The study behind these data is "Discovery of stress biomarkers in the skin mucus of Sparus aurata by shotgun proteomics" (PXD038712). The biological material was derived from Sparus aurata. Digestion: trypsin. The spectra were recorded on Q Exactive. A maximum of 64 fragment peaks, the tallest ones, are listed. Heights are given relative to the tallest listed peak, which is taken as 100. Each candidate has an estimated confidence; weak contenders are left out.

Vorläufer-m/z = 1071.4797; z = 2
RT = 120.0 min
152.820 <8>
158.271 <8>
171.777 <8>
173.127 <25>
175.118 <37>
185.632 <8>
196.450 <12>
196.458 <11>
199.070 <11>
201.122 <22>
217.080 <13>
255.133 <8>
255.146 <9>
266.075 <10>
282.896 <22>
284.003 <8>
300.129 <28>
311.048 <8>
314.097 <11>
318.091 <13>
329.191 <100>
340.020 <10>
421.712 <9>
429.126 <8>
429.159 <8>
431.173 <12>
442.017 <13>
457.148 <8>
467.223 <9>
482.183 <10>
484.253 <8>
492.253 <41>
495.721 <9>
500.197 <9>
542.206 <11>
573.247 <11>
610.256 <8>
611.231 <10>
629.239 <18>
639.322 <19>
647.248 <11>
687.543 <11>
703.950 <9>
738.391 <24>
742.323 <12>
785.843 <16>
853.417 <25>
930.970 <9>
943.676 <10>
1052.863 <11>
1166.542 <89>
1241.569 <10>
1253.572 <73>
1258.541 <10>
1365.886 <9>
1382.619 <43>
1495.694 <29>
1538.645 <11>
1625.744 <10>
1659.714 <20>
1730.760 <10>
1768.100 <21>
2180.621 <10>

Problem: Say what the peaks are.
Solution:
  175.118 y1 +R
  329.191 y3 +PG
  492.253 y4 +Y
  639.322 y5 +F
  738.391 y6 +V
  853.417 y7 +D
  1166.542 y10 +PTD
  1253.572 y11 +S
  1382.619 y12 +E
  1495.694 y13 +L
  201.122 b2 +SL
  431.173 b4 +DD
  647.248 b6 +SE
  500.197 b5-H2O
  629.239 b6-H2O
  742.323 b7-H2O
  173.127 a2
  199.070 internal SE-H2O
  217.080 internal SE
  318.091 internal DDS
  429.159 internal PTDD

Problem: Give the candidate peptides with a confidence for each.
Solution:
#1 SLDDSELESPTDDVFYPGR, probability 99%

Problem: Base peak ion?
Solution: m/z 329.191: y3, the last 3 residues (PGR), charge 1+.

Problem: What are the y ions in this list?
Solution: y1, y3, y4, y5, y6, y7, y10, y11, y12 and y13.